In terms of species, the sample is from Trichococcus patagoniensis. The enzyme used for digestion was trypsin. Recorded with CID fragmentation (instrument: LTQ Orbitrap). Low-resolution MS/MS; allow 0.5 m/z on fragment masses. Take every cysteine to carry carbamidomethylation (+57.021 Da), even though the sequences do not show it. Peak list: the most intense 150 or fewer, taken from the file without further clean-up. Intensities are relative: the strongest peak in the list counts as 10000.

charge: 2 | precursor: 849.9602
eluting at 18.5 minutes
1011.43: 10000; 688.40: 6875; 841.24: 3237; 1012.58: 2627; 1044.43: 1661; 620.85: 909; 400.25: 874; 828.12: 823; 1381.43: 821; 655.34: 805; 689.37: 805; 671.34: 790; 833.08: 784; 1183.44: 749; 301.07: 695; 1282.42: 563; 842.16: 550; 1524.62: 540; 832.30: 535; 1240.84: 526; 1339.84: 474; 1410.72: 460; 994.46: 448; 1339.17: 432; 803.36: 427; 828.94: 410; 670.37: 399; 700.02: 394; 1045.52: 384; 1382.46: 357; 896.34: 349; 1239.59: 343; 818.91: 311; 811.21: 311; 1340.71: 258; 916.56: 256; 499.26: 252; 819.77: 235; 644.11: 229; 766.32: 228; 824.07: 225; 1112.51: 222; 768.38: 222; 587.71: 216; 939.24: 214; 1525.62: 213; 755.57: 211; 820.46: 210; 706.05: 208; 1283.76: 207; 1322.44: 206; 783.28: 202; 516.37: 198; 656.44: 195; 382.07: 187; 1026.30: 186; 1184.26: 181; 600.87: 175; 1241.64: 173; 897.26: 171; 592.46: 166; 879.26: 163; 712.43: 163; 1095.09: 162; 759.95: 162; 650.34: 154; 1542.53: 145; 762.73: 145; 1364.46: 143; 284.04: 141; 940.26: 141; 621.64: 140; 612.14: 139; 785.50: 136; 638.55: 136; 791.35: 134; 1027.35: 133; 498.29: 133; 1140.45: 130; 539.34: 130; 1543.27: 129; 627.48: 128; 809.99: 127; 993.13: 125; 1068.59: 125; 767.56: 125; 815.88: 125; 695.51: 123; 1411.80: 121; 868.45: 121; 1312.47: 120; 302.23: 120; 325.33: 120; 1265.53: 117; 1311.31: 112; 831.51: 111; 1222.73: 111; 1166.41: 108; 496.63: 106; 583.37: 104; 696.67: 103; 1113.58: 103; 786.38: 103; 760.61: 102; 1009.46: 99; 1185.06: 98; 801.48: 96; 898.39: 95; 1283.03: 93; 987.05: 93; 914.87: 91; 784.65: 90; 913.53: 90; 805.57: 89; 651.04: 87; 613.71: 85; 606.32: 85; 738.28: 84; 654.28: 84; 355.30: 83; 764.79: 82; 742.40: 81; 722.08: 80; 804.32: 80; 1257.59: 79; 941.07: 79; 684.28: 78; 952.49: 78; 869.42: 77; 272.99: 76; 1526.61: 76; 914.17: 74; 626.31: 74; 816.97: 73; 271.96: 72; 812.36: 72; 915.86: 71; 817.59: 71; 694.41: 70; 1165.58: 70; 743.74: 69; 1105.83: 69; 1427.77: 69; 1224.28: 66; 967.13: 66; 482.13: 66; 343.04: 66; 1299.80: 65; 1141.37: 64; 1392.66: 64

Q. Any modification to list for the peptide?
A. No.

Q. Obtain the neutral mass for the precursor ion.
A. From (m/z − 1.00728) × 2 we get 1697.906 Da.

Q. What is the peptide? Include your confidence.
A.
* YHVVRGALDTAGVANR (very strong, 99%)

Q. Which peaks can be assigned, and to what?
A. 301.07 b2, 400.25 b3, 620.85 b12++, 655.34 b5, 656.44 b5 isotope, 671.34 y7-NH3, 688.40 y7, 689.37 y7 isotope, 700.02 y14++, 755.57 a7, 766.32 b7-NH3, 768.38 y15++, 783.28 b7, 803.36 y8, 804.32 y8 isotope, 841.24 parent-H2O++, 896.34 b8, 897.26 b8 isotope, 916.56 y9, 994.46 b9-NH3, 1011.43 b9, 1012.58 b9 isotope, 1044.43 y11, 1045.52 y11 isotope, 1112.51 b10, 1113.58 b10 isotope, 1339.84 b13, 1340.71 b13 isotope, 1410.72 b14, 1411.80 b14 isotope, 1524.62 b15, 1525.62 b15 isotope

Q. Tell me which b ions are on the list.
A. b2, b3, b5, b7, b8, b9, b10, b12, b13, b14 and b15.